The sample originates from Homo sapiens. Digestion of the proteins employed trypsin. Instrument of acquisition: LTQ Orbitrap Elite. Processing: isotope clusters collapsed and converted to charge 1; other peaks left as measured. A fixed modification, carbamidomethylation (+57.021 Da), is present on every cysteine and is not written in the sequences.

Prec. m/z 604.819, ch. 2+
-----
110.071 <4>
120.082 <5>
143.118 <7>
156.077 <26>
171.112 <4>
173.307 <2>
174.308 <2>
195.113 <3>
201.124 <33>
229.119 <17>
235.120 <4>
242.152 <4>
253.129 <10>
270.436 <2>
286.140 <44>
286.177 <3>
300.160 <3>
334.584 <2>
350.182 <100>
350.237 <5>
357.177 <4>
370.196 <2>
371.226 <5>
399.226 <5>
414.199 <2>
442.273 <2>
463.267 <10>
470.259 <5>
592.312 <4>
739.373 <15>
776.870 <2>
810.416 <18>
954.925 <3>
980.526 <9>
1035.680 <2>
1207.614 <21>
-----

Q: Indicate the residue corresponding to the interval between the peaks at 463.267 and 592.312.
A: The spacing comes out at 129.045. That corresponds to glutamate (E), residue mass 129.043.

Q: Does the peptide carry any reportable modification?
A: No, there is none to report.

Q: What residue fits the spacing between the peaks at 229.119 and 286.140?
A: Spacing 57.021 -> glycine (G), residue mass 57.021.

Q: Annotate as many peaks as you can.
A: 350.182 (y3); 286.140 (b3); 201.124 (a2); 156.077 (y1); 810.416 (y7); 229.119 (b2); 739.373 (y6); 253.129 (y2); 463.267 (y4); 980.526 (y9); 143.118 (int. LG-CO); 371.226 (a4); 120.082 (immonium F); 470.259 (b5); 399.226 (b4); 110.071 (immonium H); 235.120 (y2-H2O); 592.312 (y5); 242.152 (int. GLA); 171.112 (int. LG); 195.113 (int. PP); 370.196 (y6++)

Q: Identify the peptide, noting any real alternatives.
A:
1) DLGLAFEIPPH (confident, 99%)

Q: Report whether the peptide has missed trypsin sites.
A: No site was missed.

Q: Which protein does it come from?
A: ATP-dependent RNA helicase DDX1 (DDX1, Q92499), residues 211 to 221.